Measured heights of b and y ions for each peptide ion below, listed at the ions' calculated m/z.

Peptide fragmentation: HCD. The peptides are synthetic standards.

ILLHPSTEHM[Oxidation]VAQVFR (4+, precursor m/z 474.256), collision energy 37
620.352 -> 100 <y5> / 719.420 -> 81 <y6>
175.119 -> 46 <y1> / 549.314 -> 43 <y4>
421.256 -> 32 <y3> / 709.348 -> 30 <y12++>
322.187 -> 28 <y2> / 227.175 -> 21 <b2>
502.261 -> 18 <y8++> / 866.455 -> 17 <y7>
660.822 -> 10 <y11++> / 1003.514 -> 9 <y8>
514.780 -> 8 <b9++> / 588.298 -> 8 <b10++>
617.306 -> 7 <y10++> / 737.380 -> 6 <b13++>
477.318 -> 5 <b4> / 891.493 -> 4 <b8>
446.250 -> 3 <b8++> / 491.922 -> 3 <b13+++>
518.921 -> 3 <y13+++> / 637.832 -> 3 <b11++>
834.420 -> 2 <y14++> / 1320.636 -> 2 <y11>

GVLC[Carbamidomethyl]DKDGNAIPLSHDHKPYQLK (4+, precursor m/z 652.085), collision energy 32
731.894 -> 100 <y12++> / 1030.462 -> 18 <b10>
648.372 -> 15 <y5> / 626.825 -> 11 <y10++>
488.265 -> 9 <y12+++> / 779.387 -> 8 <y20+++>
157.097 -> 7 <b2> / 817.081 -> 7 <y21+++>
913.525 -> 7 <y7> / 515.735 -> 6 <b10++>
959.425 -> 5 <b9> / 147.113 -> 4 <y1>
260.197 -> 4 <y2> / 480.216 -> 4 <b9++>
683.367 -> 4 <y11++> / 270.181 -> 3 <b3>
457.266 -> 3 <y7++> / 776.466 -> 3 <y6>
788.436 -> 3 <y13++> / 1028.552 -> 3 <y8>
388.255 -> 2 <y3> / 583.309 -> 2 <y9++>
845.382 -> 2 <b8> / 1143.546 -> 2 <b11>
1252.643 -> 2 <y10> / 726.043 -> 1 <y19+++>
823.954 -> 1 <y14++> / 1165.611 -> 1 <y9>
1462.780 -> 1 <y12>

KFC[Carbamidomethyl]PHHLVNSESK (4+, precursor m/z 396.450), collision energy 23
460.732 -> 100 <b7++> / 564.262 -> 96 <y5>
404.190 -> 78 <b6++> / 234.145 -> 49 <y2>
510.266 -> 40 <b8++> / 450.219 -> 39 <y4>
567.287 -> 31 <b9++> / 378.527 -> 15 <b9+++>
363.187 -> 14 <y3> / 225.613 -> 12 <y4++>
670.313 -> 12 <b5> / 610.803 -> 11 <b10++>
147.113 -> 7 <y1> / 340.513 -> 6 <b8+++>
485.566 -> 6 <y12+++> / 574.296 -> 6 <y10++>
282.635 -> 5 <y5++> / 407.538 -> 5 <b10+++>
307.490 -> 3 <b7+++> / 450.552 -> 3 <b11+++>
525.770 -> 3 <y9++> / 663.331 -> 2 <y6>
807.372 -> 2 <b6>

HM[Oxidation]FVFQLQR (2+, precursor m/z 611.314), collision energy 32
937.525 -> 100 <y7> / 285.102 -> 41 <b2>
691.389 -> 38 <y5> / 790.457 -> 31 <y6>
1084.561 -> 17 <y8> / 175.119 -> 16 <y1>
544.320 -> 10 <y4> / 416.262 -> 7 <y3>
531.238 -> 7 <b4> / 303.178 -> 6 <y2>
432.170 -> 6 <b3> / 542.784 -> 3 <y8++>
806.365 -> 3 <b6> / 678.307 -> 2 <b5>
919.449 -> 2 <b7>

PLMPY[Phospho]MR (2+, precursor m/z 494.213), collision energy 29
646.242 -> 100 <y4> / 777.282 -> 74 <y5>
211.144 -> 62 <b2> / 890.366 -> 24 <y6>
323.625 -> 8 <y4++> / 342.185 -> 5 <b3>
175.119 -> 4 <y1> / 389.145 -> 4 <y5++>
549.189 -> 2 <y3>